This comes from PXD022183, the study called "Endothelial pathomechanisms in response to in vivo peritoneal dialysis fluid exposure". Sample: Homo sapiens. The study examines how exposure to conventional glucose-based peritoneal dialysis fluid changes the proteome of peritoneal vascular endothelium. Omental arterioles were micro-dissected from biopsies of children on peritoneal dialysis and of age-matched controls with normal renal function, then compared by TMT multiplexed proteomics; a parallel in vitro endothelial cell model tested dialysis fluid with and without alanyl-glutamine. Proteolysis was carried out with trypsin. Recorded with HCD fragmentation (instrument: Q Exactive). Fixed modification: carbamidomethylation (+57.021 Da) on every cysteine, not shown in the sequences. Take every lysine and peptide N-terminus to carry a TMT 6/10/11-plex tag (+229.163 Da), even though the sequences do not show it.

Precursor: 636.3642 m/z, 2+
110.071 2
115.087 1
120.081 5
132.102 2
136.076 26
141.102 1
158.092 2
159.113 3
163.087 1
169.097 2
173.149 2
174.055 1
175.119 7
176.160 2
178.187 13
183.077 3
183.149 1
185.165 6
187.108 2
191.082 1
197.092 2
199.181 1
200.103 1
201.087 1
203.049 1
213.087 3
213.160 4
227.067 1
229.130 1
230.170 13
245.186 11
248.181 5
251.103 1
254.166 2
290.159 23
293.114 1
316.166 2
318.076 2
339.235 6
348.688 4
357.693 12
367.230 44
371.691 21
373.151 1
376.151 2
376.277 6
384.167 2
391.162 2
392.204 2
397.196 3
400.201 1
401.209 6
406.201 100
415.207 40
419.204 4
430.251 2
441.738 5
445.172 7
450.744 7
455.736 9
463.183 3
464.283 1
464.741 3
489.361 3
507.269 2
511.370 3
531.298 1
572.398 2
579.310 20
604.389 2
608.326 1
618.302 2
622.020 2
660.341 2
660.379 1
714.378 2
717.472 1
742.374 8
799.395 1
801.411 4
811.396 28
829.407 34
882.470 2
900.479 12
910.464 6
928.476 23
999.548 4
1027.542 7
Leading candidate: HPDYSVVLL
Confidence: firm
Chemical formula: C57[13C]4H95N12[15N]O16; Explained intensity: 72%; Backbone bonds with an ion: 8 of 8; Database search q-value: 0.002; From protein: Albumin (ALB, P02768); Location: 362-370; Protein's organism: Homo sapiens; Termini: one end was not made by the enzyme; Order not shown by the fragments: none
Marked peaks:
- 110.071: imm. H
- 132.102: y1
- 136.076: imm. Y
- 159.113: int. SV-CO
- 169.097: int. SV-H2O
- 185.165: int. VL-CO
- 187.108: int. SV
- 213.087: int. PD
- 213.160: int. VL
- 230.170: cleaved tag
- 245.186: y2
- 251.103: int. YS
- 339.235: a1
- 367.230: b1
- 371.691: b4²⁺
- 376.151: int. PDY
- 406.201: b5-H2O²⁺
- 415.207: b5²⁺
- 455.736: b6-H2O²⁺
- 463.183: int. PDYS
- 464.283: b2
- 464.741: b6²⁺
- 579.310: b3
- 714.378: a4
- 742.374: b4
- 801.411: a5
- 811.396: b5-H2O
- 829.407: b5
- 900.479: a6
- 910.464: b6-H2O
- 928.476: b6
- 999.548: a7
- 1027.542: b7